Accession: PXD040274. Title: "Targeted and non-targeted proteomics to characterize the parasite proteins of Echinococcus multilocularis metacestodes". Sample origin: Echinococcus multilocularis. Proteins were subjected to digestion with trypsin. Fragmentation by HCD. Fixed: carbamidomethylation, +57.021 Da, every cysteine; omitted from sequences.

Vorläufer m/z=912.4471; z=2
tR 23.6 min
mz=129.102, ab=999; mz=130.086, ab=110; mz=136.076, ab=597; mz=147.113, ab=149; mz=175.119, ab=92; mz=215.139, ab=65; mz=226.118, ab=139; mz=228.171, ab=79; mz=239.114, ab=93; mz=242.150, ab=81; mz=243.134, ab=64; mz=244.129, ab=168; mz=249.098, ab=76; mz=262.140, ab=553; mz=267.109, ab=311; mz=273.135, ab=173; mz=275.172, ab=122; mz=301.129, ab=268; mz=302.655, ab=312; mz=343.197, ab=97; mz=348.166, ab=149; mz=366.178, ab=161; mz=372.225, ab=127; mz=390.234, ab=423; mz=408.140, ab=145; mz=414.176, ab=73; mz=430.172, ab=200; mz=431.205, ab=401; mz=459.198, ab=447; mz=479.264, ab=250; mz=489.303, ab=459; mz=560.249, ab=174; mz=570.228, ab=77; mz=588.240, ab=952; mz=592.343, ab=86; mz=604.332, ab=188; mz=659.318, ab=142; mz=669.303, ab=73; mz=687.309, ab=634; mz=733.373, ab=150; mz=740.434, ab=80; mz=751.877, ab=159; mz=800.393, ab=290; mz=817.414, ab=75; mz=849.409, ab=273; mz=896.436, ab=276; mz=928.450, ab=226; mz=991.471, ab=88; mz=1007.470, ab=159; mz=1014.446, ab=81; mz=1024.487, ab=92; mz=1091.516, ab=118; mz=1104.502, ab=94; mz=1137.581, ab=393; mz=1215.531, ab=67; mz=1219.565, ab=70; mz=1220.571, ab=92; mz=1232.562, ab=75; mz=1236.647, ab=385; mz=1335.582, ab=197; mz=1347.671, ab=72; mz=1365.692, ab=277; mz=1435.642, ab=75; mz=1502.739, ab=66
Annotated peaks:
147.113  y1 +K
262.140  y2 +D
390.234  y3 +K
489.303  y4 +V
604.332  y5 +D
733.373  y6 +E
896.436  y7 +Y
1024.487  y8 +Q
1137.581  y9 +L
1236.647  y10 +V
1365.692  y11 +E
1502.739  y12 +H
751.877  y12(2+)
459.198  b4
588.240  b5 +E
687.309  b6 +V
800.393  b7 +L
928.450  b8 +Q
1091.516  b9 +Y
1335.582  b11 +ED
129.102  y1-18
130.086  y1-17
244.129  y2-18
372.225  y3-18
1007.470  y8-17
1347.671  y11-18
570.228  b5-18
669.303  b6-18
431.205  a4
560.249  a5
659.318  a6
228.171  int(VK)
239.114  int(HE-28)
242.150  int(LQ)
249.098  int(HE-18)
267.109  int(HE)
273.135  int(YH-28)
301.129  int(YH)
343.197  int(DVK)
348.166  int(HEV-18)
366.178  int(HEV)
408.140  int(YED)
430.172  int(YHE)
479.264  int(HEVL)
136.076  imm. Y
Call: SAYHEVLQYEDVKDK
Certainty: 99%
Elemental formula: C81H122N20O28 | Mass error: +3.2 ppm | Matched intensity: 85% | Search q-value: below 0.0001 | Protein match: Annexin (EmuJ_000041300, A0A087VX61) | Location: 115-129 | Protein's organism: Echinococcus multilocularis | Measured neutral mass: 1822.880 Da | Residues whose order the peaks leave open: S1-Y3